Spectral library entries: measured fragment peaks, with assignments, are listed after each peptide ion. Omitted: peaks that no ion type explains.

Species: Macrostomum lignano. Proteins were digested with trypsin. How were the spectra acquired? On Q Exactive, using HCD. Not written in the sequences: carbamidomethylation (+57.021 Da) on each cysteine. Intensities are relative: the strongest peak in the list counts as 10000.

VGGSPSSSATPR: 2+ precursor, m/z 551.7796
[1003.488:923] <y11>;
[802.406:10000] <y8>;
[705.352:2580] <y7>;
[618.318:1019] <y6>;
[401.706:3222] <y8++>;
[301.151:1087] <b4>;
[272.172:1215] <y2>;
[214.117:2185] <b3>;
[185.092:1420] <SP internal>;
[175.119:2346] <y1>;
[157.097:3431] <b2>;
[145.061:906] <GS internal>;
[129.103:9189] <a2>
Estimated confidence: confident

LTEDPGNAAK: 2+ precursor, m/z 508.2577
[902.421:1284] <y9>;
[801.377:1494] <y8>;
[672.332:1061] <y7>;
[557.305:10000] <y6>;
[411.199:784] <PGNAA internal>;
[346.124:773] <TED internal>;
[340.161:1092] <PGNA internal>;
[269.124:1221] <PGN internal>;
[215.140:2191] <b2>;
[197.129:1616] <b2-H2O>;
[187.144:4807] <a2>;
[147.113:1742] <y1>;
[130.086:1219] <y1-NH3>;
[129.103:4312] <y1-H2O>;
[102.055:1764] <E immonium>
Estimated confidence: confident

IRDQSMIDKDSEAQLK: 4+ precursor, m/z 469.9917
[1033.517:1417] <y9>;
[790.395:3264] <y7>;
[675.369:1551] <y6>;
[600.310:4497] <b5>;
[582.301:1812] <b5-H2O>;
[573.804:2582] <y10++>;
[572.317:1956] <a5>;
[517.263:2558] <y9++>;
[513.279:1781] <b4>;
[459.748:2033] <y8++>;
[459.293:1531] <y4>;
[385.220:2101] <b3>;
[260.197:1459] <y2>;
[253.166:1517] <b2-NH3>;
[147.113:4187] <y1>;
[130.087:2522] <y1-NH3>;
[129.102:10000] <y1-H2O>;
[104.053:5785] <M immonium>;
[101.071:1713] <Q immonium>
Estimated confidence: confident

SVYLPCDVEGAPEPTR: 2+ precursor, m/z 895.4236
[1327.596:8353] <y12>;
[955.487:1306] <y9>;
[856.414:1173] <y8>;
[727.376:2156] <y7>;
[664.303:1589] <y12++>;
[599.315:2008] <y5>;
[373.221:1470] <y3>;
[373.117:1404] <PCD internal>;
[350.171:6558] <b3>;
[258.091:822] <PC internal>;
[229.118:1273] <VE internal>;
[187.108:3961] <b2>;
[175.119:956] <y1>;
[159.113:1584] <a2>;
[136.076:10000] <Y immonium>
Estimated confidence: confident

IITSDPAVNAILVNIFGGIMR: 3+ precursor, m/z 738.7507
[1417.794:975] <y13>;
[1119.636:3992] <y10>;
[1095.601:972] <b11>;
[1006.553:5244] <y9>;
[982.521:2408] <b10>;
[911.483:887] <b9>;
[907.483:6860] <y8>;
[797.443:1068] <b8>;
[793.438:2671] <y7>;
[698.371:1455] <b7>;
[680.356:8936] <y6>;
[533.287:4834] <y5>;
[530.283:1243] <b5>;
[476.265:1493] <y4>;
[453.246:2189] <PAVNA internal>;
[382.209:1135] <PAVN internal>;
[327.202:1202] <LVN internal>;
[306.159:977] <y2>;
[299.172:1112] <NAI internal>;
[289.133:1035] <y2-NH3>;
[268.166:1493] <PAV internal>;
[227.176:5503] <b2>;
[215.139:1411] <IT internal>;
[214.119:2200] <VN internal>;
[199.181:10000] <a2>;
[175.119:2830] <y1>;
[169.097:1398] <PA internal>;
[158.093:907] <y1-NH3>;
[120.081:2708] <F immonium>
Estimated confidence: confident